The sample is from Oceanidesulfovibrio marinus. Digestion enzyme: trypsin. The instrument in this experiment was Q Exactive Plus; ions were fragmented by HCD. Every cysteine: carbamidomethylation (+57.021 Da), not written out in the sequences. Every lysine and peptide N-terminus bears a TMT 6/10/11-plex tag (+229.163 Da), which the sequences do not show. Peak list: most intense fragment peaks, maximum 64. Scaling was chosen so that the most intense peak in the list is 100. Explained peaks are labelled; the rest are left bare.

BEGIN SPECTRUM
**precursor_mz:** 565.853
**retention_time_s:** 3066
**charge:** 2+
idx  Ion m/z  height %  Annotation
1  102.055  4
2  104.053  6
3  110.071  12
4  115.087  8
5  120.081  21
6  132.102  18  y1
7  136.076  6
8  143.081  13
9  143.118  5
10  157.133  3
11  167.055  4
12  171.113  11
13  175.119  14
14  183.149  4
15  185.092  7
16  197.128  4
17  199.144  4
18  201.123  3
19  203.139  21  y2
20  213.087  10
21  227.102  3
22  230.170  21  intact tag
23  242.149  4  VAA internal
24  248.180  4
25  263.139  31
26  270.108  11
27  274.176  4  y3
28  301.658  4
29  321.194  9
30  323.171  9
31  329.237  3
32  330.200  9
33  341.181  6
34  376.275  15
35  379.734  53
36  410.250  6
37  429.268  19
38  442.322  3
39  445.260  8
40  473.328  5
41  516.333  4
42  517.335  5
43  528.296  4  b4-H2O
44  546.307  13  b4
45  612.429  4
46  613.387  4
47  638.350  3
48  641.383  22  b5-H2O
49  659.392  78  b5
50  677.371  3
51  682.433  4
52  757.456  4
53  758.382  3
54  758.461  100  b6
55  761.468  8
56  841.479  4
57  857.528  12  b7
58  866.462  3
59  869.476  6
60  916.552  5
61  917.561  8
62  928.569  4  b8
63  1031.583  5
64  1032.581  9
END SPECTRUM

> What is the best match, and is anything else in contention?
ASASLVVAAL, probability 99%

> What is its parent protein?
UDP-N-acetylglucosamine 1-carboxyvinyltransferase (murA, A0ABX6NIE7), residues 374 to 383.

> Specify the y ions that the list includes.
y1, y2 and y3.

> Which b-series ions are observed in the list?
b4, b5, b6, b7 and b8.

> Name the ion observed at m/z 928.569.
The peak at m/z 928.569 is assigned to b8, which represents the first 8 residues (ASASLVVA), charge 1+.